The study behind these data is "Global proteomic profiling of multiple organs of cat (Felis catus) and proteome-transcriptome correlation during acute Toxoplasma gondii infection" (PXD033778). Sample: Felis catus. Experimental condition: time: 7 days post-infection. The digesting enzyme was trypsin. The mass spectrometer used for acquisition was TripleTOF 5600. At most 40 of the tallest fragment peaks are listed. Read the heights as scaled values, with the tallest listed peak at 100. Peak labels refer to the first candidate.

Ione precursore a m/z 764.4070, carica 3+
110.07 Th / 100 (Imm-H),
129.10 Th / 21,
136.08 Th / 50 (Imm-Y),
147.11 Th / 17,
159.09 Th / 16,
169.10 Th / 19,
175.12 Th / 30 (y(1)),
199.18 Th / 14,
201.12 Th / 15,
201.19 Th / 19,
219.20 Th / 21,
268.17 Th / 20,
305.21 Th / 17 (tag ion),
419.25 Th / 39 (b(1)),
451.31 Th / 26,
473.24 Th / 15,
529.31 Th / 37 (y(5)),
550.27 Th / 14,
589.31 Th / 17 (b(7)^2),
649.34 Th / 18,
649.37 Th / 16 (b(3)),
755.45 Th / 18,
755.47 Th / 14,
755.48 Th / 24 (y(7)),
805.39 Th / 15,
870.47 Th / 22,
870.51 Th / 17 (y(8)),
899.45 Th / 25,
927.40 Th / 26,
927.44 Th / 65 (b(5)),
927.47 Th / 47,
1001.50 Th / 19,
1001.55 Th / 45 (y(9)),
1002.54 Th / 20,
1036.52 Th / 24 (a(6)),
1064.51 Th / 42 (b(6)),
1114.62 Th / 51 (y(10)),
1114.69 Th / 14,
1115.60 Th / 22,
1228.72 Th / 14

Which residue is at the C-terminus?
Arginine, i.e. R.

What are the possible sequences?
(itraq8)-NMVDYHLIMDLIPAVSR - very strong